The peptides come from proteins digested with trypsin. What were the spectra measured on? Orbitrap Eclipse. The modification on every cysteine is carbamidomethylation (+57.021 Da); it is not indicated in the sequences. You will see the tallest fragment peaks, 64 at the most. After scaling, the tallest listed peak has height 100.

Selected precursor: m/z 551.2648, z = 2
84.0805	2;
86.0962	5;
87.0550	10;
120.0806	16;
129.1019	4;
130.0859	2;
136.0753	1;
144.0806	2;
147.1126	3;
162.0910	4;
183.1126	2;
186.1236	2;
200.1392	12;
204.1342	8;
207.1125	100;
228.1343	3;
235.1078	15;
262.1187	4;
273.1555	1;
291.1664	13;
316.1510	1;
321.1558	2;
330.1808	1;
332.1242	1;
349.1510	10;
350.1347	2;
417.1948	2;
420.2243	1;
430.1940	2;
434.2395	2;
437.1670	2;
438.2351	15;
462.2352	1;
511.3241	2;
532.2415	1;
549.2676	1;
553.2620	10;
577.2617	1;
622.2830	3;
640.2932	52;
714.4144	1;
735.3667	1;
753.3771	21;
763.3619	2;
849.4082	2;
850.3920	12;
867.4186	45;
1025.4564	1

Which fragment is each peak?
84.0805: immonium K-NH3, 86.0962: immonium L/I, 87.0550: immonium N, 120.0806: immonium F, 129.1019: y1-H2O+, 130.0859: y1-NH3+, 147.1126: y1+, 186.1236: y2-H2O+, 200.1392: int(NI-CO), 204.1342: y2+, 207.1125: a2+, 228.1343: int(NI), 235.1078: b2+, 262.1187: int(FN), 273.1555: y3-H2O+, 291.1664: y3+, 316.1510: int(ISD), 321.1558: a3+, 332.1242: b3-NH3+, 349.1510: b3+, 350.1347: int(SDF), 420.2243: y4-H2O+, 430.1940: int(NISD), 434.2395: a4+, 437.1670: int(SDFS), 438.2351: y4+, 462.2352: b4+, 532.2415: b5-NH3+, 549.2676: b5+, 553.2620: y5+, 622.2830: y6-H2O+, 640.2932: y6+, 735.3667: y7-H2O+, 753.3771: y7+, 849.4082: y8-H2O+, 850.3920: y8-NH3+, 867.4186: y8+

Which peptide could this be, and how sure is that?
SFNISDFSGK
Estimated probability: 99%

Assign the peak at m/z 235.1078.
It is b2+ at m/z 235.1078: the first 2 residues (SF), charge 1+.

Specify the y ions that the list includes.
y1, y2, y3, y4, y5, y6, y7 and y8.

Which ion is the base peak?
The peak at m/z 207.1125 is the ion a2+, which here means the first 2 residues (SF), charge 1+, minus CO.